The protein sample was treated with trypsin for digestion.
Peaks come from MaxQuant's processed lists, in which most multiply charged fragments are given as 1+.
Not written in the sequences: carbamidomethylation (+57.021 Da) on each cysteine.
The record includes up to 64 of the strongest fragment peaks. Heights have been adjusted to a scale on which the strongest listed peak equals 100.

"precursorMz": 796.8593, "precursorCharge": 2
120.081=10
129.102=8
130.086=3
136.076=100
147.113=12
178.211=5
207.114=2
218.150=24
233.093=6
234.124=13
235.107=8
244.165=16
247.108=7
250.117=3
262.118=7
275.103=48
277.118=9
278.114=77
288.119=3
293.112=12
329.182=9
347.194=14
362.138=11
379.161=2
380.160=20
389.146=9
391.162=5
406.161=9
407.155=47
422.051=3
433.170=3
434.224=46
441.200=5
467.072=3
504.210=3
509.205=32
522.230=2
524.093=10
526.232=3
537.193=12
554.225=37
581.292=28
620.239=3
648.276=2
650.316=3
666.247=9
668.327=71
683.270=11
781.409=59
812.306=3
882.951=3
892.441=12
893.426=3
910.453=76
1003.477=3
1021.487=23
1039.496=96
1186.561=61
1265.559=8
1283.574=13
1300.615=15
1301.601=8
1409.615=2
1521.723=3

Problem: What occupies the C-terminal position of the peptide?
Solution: Lysine, K.

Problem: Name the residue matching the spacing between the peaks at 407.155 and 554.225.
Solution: Observed 147.070, residue mass 147.068, matched to phenylalanine (F).

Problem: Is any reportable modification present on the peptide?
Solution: Yes (acetylation on the N-terminus).

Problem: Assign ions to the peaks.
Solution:
147.11 → y1 +K
218.15 → y2 +A
347.19 → y3 +E
434.22 → y4 +S
581.29 → y5 +F
668.33 → y6 +S
781.41 → y7 +L
910.45 → y8 +E
1039.50 → y9 +E
1186.56 → y10 +F
1300.62 → y11 +N
293.11 → b2 +[Acetyl]-SY
407.16 → b3 +N
554.23 → b4 +F
683.27 → b5 +E
812.31 → b6 +E
129.10 → y1-H2O
130.09 → y1-NH3
329.18 → y3-H2O
650.32 → y6-H2O
892.44 → y8-H2O
893.43 → y8-NH3
1021.49 → y9-H2O
1283.57 → y11-NH3
275.10 → b2-H2O
389.15 → b3-H2O
537.19 → b4-NH3
666.25 → b5-NH3
379.16 → a3
526.23 → a4
207.11 → internal SF-CO
234.12 → internal NF-CO
235.11 → internal SF
250.12 → internal YN-CO
262.12 → internal NF
277.12 → internal FE
278.11 → internal YN
288.12 → internal SEA
391.16 → internal NFE
406.16 → internal FEE
120.08 → imm(F)
136.08 → imm(Y)

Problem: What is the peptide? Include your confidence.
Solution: [Acetyl]-SYNFEELSFSEAK [firm]

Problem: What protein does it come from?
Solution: ER membrane protein complex subunit 2 (LOC113493411, A0A7E5VG18, Trichoplusia ni), residues 2 to 14 (other genes whose proteins hold it: 1).

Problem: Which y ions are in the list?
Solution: y1, y2, y3, y4, y5, y6, y7, y8, y9, y10 and y11.

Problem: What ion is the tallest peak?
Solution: m/z 136.076 is identified as imm(Y), representing the immonium ion of tyrosine.